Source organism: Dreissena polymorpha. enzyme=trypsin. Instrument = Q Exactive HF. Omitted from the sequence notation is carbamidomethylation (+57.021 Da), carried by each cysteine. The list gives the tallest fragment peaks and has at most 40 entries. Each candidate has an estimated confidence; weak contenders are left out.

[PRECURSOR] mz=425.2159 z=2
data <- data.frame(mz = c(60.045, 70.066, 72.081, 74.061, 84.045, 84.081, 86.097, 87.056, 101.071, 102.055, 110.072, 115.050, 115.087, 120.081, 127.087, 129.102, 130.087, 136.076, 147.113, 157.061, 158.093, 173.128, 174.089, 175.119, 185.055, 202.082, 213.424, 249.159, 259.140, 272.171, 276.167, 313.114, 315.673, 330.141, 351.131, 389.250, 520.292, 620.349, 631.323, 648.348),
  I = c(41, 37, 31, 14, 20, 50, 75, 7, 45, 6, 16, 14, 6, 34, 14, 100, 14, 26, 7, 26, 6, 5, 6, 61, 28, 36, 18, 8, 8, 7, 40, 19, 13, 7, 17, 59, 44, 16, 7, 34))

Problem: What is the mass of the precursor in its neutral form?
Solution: 848.417 Da, i.e. (m/z − 1.00728) × 2.

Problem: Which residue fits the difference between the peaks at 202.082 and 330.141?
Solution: Gap 128.059: glutamine (Q), residue mass 128.059.

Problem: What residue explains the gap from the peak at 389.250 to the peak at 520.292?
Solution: A gap of 131.042 fits methionine (M), residue mass 131.040.

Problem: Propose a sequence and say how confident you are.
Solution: SNQMLTR
Match probability: 99%
Alternatives: nothing close

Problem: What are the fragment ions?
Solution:
86.10: imm L/I
175.12: y1
389.25: y3
101.07: imm Q
520.29: y4
60.05: a1
276.17: y2
202.08: b2
648.35: y5
185.06: b2-17
84.05: imm Q-17
313.11: b3-17
74.06: imm T
315.67: y5-18^2+
259.14: y2-17
330.14: b3
87.06: imm N
631.32: y5-17
158.09: y1-17
174.09: a2

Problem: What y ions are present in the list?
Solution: y1, y2, y3, y4 and y5.

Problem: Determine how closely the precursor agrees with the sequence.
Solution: The error is -0.2 ppm relative to the theoretical m/z of 425.2160.